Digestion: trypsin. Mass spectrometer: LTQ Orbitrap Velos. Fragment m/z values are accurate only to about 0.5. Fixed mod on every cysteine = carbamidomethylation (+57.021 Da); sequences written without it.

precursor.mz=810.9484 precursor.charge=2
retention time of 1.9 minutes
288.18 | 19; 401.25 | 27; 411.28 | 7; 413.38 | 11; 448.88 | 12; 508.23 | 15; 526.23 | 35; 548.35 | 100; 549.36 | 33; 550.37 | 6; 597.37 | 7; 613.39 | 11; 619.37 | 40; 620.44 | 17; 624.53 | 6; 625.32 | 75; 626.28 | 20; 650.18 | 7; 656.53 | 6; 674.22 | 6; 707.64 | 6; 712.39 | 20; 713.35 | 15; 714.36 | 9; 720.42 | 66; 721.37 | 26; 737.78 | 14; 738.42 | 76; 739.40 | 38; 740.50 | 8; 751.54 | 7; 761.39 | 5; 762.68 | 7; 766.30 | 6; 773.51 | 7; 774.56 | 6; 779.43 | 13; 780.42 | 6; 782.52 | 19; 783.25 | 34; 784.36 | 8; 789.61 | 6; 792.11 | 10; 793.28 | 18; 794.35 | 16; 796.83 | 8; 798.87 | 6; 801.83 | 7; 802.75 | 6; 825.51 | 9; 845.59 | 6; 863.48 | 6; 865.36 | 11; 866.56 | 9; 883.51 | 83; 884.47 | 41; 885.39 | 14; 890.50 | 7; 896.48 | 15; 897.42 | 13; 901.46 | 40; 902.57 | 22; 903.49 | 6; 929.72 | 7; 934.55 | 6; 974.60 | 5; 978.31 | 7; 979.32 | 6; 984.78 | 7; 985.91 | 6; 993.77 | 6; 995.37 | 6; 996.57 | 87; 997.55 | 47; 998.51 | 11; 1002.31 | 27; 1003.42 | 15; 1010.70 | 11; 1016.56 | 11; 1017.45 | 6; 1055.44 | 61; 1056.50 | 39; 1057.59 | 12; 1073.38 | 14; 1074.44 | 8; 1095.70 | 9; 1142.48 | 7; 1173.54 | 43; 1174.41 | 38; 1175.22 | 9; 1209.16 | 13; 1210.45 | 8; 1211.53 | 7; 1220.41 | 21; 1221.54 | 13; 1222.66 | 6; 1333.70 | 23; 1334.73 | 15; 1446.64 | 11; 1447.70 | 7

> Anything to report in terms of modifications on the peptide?
Yes, cyclisation to pyroglutamate on the N-terminus.

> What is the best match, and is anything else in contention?
1. [-17.0265]-QVVTDVLYTAFILR (0.99)

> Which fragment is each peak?
y(2)+ 288.18
y(3)+ 401.25
b(4)+ 411.28
b(5)-H2O+ 508.23
b(5)+ 526.23
y(4)+ 548.35
y(4)+ iso1 549.36
y(5)+ 619.37
y(5)+ iso1 620.44
b(6)+ 625.32
b(6)+ iso1 626.28
y(11)++ 656.53
y(6)+ 720.42
b(7)+ 738.42
b(7)+ iso1 739.40
y(7)+ 883.51
y(7)+ iso1 884.47
b(8)+ 901.46
b(8)+ iso1 902.57
a(9)+ 974.60
y(8)+ 996.57
y(8)+ iso1 997.55
b(10)-H2O+ 1055.44
b(10)-H2O+ iso1 1056.50
y(9)+ 1095.70
b(12)+ 1333.70
b(12)+ iso1 1334.73
b(13)+ 1446.64
b(13)+ iso1 1447.70

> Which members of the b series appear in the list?
b4, b5, b6, b7, b8, b12 and b13.